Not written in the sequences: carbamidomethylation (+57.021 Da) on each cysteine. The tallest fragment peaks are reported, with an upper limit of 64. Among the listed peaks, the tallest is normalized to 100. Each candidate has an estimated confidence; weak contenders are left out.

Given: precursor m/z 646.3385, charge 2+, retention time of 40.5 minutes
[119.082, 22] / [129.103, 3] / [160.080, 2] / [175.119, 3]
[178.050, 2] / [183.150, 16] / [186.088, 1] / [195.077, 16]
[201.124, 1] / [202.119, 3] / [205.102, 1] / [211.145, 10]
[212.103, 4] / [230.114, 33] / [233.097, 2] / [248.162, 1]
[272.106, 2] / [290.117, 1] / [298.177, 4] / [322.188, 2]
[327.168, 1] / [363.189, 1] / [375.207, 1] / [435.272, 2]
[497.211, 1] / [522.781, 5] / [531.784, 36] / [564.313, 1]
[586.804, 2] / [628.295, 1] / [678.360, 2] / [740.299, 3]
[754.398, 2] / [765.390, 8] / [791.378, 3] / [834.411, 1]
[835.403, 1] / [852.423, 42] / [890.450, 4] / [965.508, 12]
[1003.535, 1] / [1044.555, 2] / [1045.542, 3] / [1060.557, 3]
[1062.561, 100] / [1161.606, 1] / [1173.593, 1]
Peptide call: TQPLSSNEIFR
Assignment confidence: secure, 99%
Could also be: n/a
Elemental formula: C56H90N16O19; Species: Homo sapiens; Precursor neutral mass: 1290.662 Da; Order taken from the database: T1-Q2
Peak labels: y(1) 175.119, PL-CO internal 183.150, LS internal 201.124, a(2) 202.119, PL internal 211.145, b(2)-H2O 212.103, b(2) 230.114, PLS internal 298.177, y(2) 322.188, b(3) 327.168, y(3) 435.272, y(9)-H2O²⁺ 522.781, y(9)²⁺ 531.784, y(4) 564.313, y(10)-H2O²⁺ 586.804, PLSSNE internal 628.295, y(5) 678.360, y(6) 765.390, y(7)-H2O 834.411, y(7)-NH3 835.403, y(7) 852.423, y(8) 965.508, y(9)-H2O 1044.555, y(9)-NH3 1045.542, y(9) 1062.561, y(10)-NH3 1173.593

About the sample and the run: The sample was taken from Homo sapiens. Ion dissociation was performed by HCD.